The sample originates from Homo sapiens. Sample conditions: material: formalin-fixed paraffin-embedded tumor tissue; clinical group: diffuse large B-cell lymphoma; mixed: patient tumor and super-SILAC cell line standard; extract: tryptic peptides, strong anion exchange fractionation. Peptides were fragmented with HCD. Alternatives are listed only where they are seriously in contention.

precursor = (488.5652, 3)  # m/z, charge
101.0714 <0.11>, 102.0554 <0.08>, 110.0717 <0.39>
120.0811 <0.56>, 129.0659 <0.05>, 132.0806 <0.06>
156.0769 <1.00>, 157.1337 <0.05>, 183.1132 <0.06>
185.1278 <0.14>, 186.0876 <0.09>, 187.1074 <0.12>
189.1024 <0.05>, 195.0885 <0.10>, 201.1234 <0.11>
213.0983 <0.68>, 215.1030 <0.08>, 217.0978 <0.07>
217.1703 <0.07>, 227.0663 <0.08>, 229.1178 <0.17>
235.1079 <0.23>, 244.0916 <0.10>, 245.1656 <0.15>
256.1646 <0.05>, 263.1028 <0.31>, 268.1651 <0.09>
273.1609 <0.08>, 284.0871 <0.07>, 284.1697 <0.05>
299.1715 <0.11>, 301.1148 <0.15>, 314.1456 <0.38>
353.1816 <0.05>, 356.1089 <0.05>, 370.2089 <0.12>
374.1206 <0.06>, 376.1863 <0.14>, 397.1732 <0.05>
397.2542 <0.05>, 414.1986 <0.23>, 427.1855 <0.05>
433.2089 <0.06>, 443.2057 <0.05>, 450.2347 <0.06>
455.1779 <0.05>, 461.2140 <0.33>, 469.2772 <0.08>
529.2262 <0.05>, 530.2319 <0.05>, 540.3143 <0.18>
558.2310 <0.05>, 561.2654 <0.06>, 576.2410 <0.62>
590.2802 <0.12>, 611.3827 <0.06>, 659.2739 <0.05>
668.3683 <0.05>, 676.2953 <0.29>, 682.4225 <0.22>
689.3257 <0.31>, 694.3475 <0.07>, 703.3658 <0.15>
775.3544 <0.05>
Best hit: FDLGQDVIDFTGH (confidence 99%)
Elemental formula: C66H94N16O22
Calculated mass: 1462.6729 Da
Precursor error: +0.6 ppm
Matched intensity: 71%
Bond coverage: 11 of 12
Interpreted peaks: 156.0769 is y1, 213.0983 is y2, 576.2410 is y5, 120.0811 is F immonium, 110.0717 is H immonium, 314.1456 is y3, 461.2140 is y4, 263.1028 is b2, 689.3257 is y6, 676.2953 is b6, 235.1079 is a2, 414.1986 is int(DLGQ), 229.1178 is int(DL), 301.1148 is int(GQD), 376.1863 is b3, 187.1074 is int(DV-CO), 201.1234 is int(DL-CO), 101.0714 is Q immonium, 299.1715 is int(LGQ), 244.0916 is int(QD), 195.0885 is y2-H2O, 186.0876 is int(GQ), 215.1030 is int(DV), 433.2089 is b4, 561.2654 is b5, 558.2310 is y5-H2O, 775.3544 is b7, 443.2057 is y4-H2O